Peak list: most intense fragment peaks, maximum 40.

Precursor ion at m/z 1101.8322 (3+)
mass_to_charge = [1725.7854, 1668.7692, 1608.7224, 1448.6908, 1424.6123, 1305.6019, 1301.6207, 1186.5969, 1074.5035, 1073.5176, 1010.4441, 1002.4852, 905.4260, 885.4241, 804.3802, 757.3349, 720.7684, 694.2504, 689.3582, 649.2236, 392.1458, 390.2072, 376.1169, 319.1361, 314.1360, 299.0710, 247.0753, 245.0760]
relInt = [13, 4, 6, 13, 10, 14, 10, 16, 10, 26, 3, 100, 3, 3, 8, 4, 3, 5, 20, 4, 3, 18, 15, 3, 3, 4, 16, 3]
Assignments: y3 +NTR (390.2072); y6 +LAD (689.3582); y7 +D (804.3802); y8 +T (905.4260); y9 +P (1002.4852); y10 +A (1073.5176); y11 +L (1186.5969); y12 +D (1301.6207); y13 +F (1448.6908); y15 +GY (1668.7692); y16 +G (1725.7854); y24²⁺ (1305.6019); b2 +MD (247.0753); b3 +E (376.1169); b6 +FGN (694.2504); internal DE (245.0760); internal FGN (319.1361); internal DEF (392.1458)
Proposed peptide: MDEFGNPTTEVNDKGGYFDLAPTDLADNTR
Probability: 0.90
Modifications: none | Elemental formula: C141H211N37O53S | Calculated mass: 3302.4674 Da | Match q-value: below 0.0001 | Source protein: Glutamine synthetase (glnA, A0AAX1K149) | Protein positions: 141-170 | Species: Streptococcus mutans | Residues whose order the peaks leave open: M1-D2, F4-N6, P7-K14, G16-Y17, L25-D27, N28-R30

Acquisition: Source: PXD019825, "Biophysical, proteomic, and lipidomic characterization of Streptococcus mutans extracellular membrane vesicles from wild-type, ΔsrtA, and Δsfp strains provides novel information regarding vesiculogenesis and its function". Sample organism: Streptococcus mutans serotype C. Sample details: material: cytoplasmic membrane; medium: Terleckyj defined medium; genotype: srtA deletion. Cleaved with trypsin. For these measurements the instrument was Q Exactive HF.